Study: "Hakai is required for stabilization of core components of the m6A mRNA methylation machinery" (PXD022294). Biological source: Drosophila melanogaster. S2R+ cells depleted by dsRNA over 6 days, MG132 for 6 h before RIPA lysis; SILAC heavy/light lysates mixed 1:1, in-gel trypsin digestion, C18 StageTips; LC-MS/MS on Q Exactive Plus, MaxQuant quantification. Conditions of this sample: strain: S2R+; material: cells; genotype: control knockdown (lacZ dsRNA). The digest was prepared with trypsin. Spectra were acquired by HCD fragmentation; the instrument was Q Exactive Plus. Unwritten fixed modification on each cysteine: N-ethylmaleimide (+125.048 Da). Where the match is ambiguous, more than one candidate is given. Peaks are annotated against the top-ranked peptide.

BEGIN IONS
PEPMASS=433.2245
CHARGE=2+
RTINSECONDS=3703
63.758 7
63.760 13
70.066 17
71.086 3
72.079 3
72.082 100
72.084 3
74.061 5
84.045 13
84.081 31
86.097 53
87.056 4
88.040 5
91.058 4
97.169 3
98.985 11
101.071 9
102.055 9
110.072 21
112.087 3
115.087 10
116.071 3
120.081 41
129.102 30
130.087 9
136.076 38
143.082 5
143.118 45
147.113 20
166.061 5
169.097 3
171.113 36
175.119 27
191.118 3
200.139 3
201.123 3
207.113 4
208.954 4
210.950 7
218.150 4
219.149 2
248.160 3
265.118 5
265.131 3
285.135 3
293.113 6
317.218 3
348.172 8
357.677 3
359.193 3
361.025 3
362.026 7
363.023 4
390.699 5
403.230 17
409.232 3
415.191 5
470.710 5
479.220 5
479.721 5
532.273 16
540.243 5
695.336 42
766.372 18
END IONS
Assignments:
- 72.082: immonium V
- 84.045: immonium E-H2O
- 86.097: immonium L/I
- 88.040: immonium D
- 102.055: immonium E
- 112.087: immonium R-NH3
- 136.076: immonium Y
- 143.118: a(2)
- 171.113: b(2)
- 175.119: y(1)
- 265.118: internal-YE-CO
- 293.113: internal-YE
- 348.172: y(5)++
- 403.230: y(3)
- 532.273: y(4)
- 695.336: y(5)
- 766.372: y(6)
Likeliest peptide: VAYEIDR (99%)
Formula: C38H60N10O13
Theoretical neutral mass: 864.4341 Da
Precursor error: +0.4 ppm
Share of listed intensity explained: 56%
Backbone bonds with an ion: 5 of 6
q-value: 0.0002
Precursor neutral mass: 864.434 Da
Stretches of unproven order: I5-D6